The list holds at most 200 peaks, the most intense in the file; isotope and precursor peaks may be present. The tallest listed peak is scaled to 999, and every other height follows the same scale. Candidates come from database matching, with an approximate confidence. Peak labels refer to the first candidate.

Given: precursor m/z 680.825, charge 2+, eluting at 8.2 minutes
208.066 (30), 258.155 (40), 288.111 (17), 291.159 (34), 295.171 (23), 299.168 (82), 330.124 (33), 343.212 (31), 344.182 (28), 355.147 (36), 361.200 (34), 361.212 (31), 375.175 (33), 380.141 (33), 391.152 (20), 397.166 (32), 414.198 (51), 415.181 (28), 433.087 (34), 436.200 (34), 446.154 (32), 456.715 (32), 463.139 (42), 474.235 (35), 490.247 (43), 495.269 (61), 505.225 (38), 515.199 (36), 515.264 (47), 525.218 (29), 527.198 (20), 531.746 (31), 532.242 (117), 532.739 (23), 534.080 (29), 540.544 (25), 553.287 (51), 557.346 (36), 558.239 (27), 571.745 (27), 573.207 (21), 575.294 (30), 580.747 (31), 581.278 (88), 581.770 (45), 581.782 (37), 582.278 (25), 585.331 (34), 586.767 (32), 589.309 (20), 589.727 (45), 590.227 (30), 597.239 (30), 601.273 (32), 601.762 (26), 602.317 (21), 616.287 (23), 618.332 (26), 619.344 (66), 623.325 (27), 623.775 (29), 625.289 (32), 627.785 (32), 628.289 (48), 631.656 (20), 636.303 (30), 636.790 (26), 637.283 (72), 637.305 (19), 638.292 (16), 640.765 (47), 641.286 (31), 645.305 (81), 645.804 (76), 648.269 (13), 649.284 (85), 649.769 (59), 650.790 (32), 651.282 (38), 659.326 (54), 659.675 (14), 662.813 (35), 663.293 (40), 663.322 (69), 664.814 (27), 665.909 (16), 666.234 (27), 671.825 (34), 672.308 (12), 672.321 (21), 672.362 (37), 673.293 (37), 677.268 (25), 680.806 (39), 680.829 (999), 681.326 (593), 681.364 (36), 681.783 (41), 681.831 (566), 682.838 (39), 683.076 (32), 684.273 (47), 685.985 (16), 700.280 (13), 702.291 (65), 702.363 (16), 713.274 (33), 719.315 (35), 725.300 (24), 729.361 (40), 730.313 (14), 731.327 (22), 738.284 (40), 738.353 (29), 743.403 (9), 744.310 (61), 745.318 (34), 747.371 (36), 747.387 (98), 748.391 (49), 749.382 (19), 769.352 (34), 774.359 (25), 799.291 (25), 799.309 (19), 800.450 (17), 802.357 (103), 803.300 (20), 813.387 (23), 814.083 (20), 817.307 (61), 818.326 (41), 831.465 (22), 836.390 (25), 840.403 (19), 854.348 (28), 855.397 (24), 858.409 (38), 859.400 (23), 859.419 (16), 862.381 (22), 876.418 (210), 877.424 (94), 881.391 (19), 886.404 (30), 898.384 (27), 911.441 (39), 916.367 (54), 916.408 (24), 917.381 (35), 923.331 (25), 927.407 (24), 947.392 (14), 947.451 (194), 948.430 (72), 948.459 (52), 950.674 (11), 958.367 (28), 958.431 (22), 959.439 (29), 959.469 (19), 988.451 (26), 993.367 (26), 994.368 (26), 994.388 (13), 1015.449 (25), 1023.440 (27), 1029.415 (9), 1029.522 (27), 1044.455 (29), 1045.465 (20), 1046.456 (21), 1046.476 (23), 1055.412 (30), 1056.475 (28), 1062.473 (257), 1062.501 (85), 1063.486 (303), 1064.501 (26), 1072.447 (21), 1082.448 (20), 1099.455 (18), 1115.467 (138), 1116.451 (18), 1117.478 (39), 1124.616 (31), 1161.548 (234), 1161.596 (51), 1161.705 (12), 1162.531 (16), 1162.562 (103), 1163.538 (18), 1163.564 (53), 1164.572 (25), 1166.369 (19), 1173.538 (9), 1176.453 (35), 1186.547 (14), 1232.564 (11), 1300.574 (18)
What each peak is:
361.21  y3
490.25  y4
618.33  y5
747.39  y6
876.42  y7
947.45  y8
474.24  y8^2
1062.50  y9
531.75  y9^2
1161.55  y10
581.28  y10^2
645.31  y11^2
299.17  b3
414.20  b4
436.20  b8^2
1115.47  b10
558.24  b10^2
344.18  y3-NH3
729.36  y6-H2O
858.41  y7-H2O
859.40  y7-NH3
1044.46  y9-H2O
636.30  y11-H2O^2
636.79  y11-NH3^2
397.17  b4-NH3
597.24  b6-NH3
725.30  b7-H2O
671.83  parent-H2O^2
672.31  parent-NH3^2
680.83  parent^2
330.12  int(AEE)
415.18  int(VDAE)
581.78  y10^2 M+1
582.28  y10^2 M+2
645.80  y11^2 M+1
672.32  parent-H2O^2 M+1
681.33  parent^2 M+1
681.83  parent^2 M+2
748.39  y6 M+1
859.42  y7-H2O M+1
877.42  y7 M+1
948.46  y8 M+1
1045.47  y9-H2O M+1
1046.48  y9-H2O M+2
Candidate: AQVDAEEKEDVK
Est. probability: 99%
Chemical formula: C56H93N15O24 | Theoretical neutral mass: 1359.6518 Da | Backbone bonds with an ion: 10 of 11 | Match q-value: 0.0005

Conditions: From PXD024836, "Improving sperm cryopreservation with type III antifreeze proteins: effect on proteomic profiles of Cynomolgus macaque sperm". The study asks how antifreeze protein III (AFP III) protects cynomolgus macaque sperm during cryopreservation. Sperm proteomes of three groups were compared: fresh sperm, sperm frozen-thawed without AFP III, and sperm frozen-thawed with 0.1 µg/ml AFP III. Recorded for this sample: organism: Macaca fascicularis; material: sperm. For digestion, trypsin was used. Instrument: timsTOF Pro.